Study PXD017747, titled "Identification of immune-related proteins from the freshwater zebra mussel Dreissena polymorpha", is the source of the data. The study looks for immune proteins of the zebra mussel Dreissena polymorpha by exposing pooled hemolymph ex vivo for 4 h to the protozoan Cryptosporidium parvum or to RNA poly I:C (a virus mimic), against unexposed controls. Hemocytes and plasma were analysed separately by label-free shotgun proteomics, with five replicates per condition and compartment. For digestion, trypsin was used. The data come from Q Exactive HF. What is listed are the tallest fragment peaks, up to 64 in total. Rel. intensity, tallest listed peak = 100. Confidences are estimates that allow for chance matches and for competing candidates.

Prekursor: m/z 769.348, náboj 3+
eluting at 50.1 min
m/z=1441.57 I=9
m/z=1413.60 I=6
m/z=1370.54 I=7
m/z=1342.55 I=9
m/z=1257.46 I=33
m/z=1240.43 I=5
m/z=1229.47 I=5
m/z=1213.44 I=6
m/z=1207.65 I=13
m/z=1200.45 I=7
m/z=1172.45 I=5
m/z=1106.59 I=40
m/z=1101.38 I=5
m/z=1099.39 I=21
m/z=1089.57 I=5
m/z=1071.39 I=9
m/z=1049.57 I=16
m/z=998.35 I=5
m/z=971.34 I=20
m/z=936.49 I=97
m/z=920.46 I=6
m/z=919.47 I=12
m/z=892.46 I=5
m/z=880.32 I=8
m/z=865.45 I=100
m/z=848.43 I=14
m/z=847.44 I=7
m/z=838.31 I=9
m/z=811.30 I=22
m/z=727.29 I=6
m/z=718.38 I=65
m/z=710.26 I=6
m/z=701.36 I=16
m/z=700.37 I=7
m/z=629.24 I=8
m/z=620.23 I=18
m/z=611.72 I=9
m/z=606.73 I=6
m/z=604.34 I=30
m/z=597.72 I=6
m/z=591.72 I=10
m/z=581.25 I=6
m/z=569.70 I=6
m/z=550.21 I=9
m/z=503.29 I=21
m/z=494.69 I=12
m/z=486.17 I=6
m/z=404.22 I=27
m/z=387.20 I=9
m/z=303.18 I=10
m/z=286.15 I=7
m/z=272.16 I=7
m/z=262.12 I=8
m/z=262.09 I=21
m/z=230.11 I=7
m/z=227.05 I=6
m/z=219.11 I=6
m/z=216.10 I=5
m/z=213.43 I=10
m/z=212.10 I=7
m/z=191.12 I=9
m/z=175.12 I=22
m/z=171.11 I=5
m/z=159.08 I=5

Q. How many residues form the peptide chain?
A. 19 amino acid residues.

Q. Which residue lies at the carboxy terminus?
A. Arginine, R.

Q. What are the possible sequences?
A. TC[Carbamidomethyl]YRDDC[Carbamidomethyl]QTGLAFNTVTQR
Probability correct: 99%
Not ruled out: -

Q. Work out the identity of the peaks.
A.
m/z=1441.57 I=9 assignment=b(12)
m/z=1413.60 I=6 assignment=none
m/z=1370.54 I=7 assignment=b(11)
m/z=1342.55 I=9 assignment=a(11)
m/z=1257.46 I=33 assignment=b(10)
m/z=1240.43 I=5 assignment=b(10)-NH3
m/z=1229.47 I=5 assignment=a(10)
m/z=1213.44 I=6 assignment=none
m/z=1207.65 I=13 assignment=y(11)
m/z=1200.45 I=7 assignment=b(9)
m/z=1172.45 I=5 assignment=none
m/z=1106.59 I=40 assignment=y(10)
m/z=1101.38 I=5 assignment=none
m/z=1099.39 I=21 assignment=b(8)
m/z=1089.57 I=5 assignment=y(10)-NH3
m/z=1071.39 I=9 assignment=none
m/z=1049.57 I=16 assignment=y(9)
m/z=998.35 I=5 assignment=none
m/z=971.34 I=20 assignment=b(7)
m/z=936.49 I=97 assignment=y(8)
m/z=920.46 I=6 assignment=none
m/z=919.47 I=12 assignment=y(8)-NH3
m/z=892.46 I=5 assignment=none
m/z=880.32 I=8 assignment=none
m/z=865.45 I=100 assignment=y(7)
m/z=848.43 I=14 assignment=y(7)-NH3
m/z=847.44 I=7 assignment=y(7)-H2O
m/z=838.31 I=9 assignment=none
m/z=811.30 I=22 assignment=b(6)
m/z=727.29 I=6 assignment=none
m/z=718.38 I=65 assignment=y(6)
m/z=710.26 I=6 assignment=none
m/z=701.36 I=16 assignment=y(6)-NH3
m/z=700.37 I=7 assignment=y(6)-H2O
m/z=629.24 I=8 assignment=b(10)^2
m/z=620.23 I=18 assignment=b(10)-H2O^2
m/z=611.72 I=9 assignment=none
m/z=606.73 I=6 assignment=none
m/z=604.34 I=30 assignment=y(5)
m/z=597.72 I=6 assignment=none
m/z=591.72 I=10 assignment=b(9)-H2O^2
m/z=581.25 I=6 assignment=b(4)
m/z=569.70 I=6 assignment=none
m/z=550.21 I=9 assignment=none
m/z=503.29 I=21 assignment=y(4)
m/z=494.69 I=12 assignment=none
m/z=486.17 I=6 assignment=b(7)^2
m/z=404.22 I=27 assignment=y(3)
m/z=387.20 I=9 assignment=y(3)-NH3
m/z=303.18 I=10 assignment=y(2)
m/z=286.15 I=7 assignment=y(2)-NH3
m/z=272.16 I=7 assignment=int TGL
m/z=262.12 I=8 assignment=int FN
m/z=262.09 I=21 assignment=b(2)
m/z=230.11 I=7 assignment=int QT
m/z=227.05 I=6 assignment=none
m/z=219.11 I=6 assignment=int AF
m/z=216.10 I=5 assignment=int NT
m/z=213.43 I=10 assignment=none
m/z=212.10 I=7 assignment=int QT-H2O
m/z=191.12 I=9 assignment=int AF-CO
m/z=175.12 I=22 assignment=y(1)
m/z=171.11 I=5 assignment=int GL
m/z=159.08 I=5 assignment=int TG

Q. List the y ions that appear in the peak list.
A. y1, y2, y3, y4, y5, y6, y7, y8, y9, y10 and y11.

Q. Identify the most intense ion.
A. m/z: 865.45 | Ion: y(7) | Description: the last 7 residues (FNTVTQR), charge 1+